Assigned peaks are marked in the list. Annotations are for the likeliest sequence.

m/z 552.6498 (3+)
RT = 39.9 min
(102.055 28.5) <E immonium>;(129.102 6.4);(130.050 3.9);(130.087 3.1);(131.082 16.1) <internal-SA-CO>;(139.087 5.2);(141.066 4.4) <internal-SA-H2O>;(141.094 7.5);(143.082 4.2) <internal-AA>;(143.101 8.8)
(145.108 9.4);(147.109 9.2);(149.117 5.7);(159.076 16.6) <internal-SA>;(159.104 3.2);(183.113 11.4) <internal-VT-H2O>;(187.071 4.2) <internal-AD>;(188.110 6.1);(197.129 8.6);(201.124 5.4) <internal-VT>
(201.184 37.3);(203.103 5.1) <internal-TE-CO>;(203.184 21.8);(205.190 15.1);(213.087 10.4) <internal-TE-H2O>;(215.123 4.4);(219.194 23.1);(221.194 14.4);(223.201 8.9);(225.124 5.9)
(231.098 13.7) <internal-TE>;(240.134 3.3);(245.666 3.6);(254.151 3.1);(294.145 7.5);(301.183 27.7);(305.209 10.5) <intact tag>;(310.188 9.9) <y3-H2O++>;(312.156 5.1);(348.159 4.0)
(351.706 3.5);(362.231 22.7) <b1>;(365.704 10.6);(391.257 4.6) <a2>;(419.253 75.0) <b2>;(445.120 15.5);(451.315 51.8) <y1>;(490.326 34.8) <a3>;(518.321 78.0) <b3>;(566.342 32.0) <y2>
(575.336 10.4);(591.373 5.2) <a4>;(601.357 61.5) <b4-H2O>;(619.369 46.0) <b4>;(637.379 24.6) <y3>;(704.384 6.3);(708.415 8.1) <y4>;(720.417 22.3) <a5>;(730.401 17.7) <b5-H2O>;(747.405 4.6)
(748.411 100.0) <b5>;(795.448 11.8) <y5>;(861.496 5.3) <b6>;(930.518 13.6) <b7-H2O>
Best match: (+304.21)-GGVTEISAADK(+304.21)
Est. probability: 99%
PTMs: an iTRAQ 8-plex tag on the N-terminus and an iTRAQ 8-plex tag on K11
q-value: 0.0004
Protein match: Xaa-Pro aminopeptidase 1 (Xpnpep1, O54975)
Order not shown by the fragments: none

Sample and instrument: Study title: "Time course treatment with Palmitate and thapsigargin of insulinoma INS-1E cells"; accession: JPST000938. The sample was taken from Rattus rattus. Sample conditions: material: INS-1E insulinoma cells; strain: INS-1E. Enzymatic digestion was performed using trypsin. Precursors were fragmented using HCD; instrument: LTQ Orbitrap Velos.